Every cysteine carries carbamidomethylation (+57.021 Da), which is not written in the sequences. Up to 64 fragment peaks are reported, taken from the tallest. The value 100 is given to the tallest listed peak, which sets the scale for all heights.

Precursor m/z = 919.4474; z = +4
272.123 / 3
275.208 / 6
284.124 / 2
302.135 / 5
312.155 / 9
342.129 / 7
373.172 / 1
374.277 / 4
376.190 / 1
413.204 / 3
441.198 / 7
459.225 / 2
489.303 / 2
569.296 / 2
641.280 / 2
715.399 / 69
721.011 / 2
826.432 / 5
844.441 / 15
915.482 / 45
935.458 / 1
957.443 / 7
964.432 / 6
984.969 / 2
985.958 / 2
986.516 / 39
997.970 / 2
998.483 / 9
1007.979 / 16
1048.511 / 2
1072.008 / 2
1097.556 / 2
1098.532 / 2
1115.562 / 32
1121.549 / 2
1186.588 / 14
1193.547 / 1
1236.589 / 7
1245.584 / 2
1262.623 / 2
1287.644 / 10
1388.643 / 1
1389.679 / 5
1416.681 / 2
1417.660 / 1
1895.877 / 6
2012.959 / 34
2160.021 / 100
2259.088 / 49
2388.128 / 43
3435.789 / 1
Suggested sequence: VSCTCTRVPVLDGHTETVFVETAEAAEPEDVKK, very strong
Precursor mass error: +0.0 ppm; Explained intensity: 89%; Cleavages seen: 15 of 32; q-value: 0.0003; Protein's organism: Nitrososphaera viennensis; Order not fixed by the main ion series: V1-V8, P9-T17, P28-E29
Ion assignments:
- 2160.021: b19
- 715.399: y6
- 2259.088: b20
- 915.482: y8
- 2388.128: b21
- 986.516: y9
- 2012.959: b18
- 1115.562: y10
- 844.441: y7
- 1186.588: y11
- 1287.644: y12
- 1236.589: b22-NH3++
- 342.129: internal-PED
- 957.443: b17++
- 441.198: internal-PEDV
- 964.432: b8
- 275.208: y2
- 1895.877: b17-H2O
- 302.135: internal-ETA
- 826.432: y7-H2O
- 374.277: y3
- 272.123: internal-AEA
- 569.296: internal-PEDVK
- 1097.556: y10-H2O
- 997.970: b18-H2O++
- 1416.681: y13
- 284.124: internal-ETA-H2O
- 1072.008: b19-NH3++
- 489.303: y4
- 1098.532: y10-NH3
- 376.190: internal-FVE
- 373.172: internal-TAEA

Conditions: The sample comes from Nitrososphaera viennensis EN76. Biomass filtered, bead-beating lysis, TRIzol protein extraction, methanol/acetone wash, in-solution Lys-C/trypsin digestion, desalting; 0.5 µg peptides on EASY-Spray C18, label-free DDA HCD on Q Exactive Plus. Sample conditions: strain: EN76; material: cells; treatment: copper limitation (TETA chelator); time: 13 days; extract: TRIzol protein extract. The peptides result from digestion with trypsin. Which instrument? Q Exactive Plus. Multiply charged fragments may be listed at their singly charged m/z, since the data were charge-deconvoluted.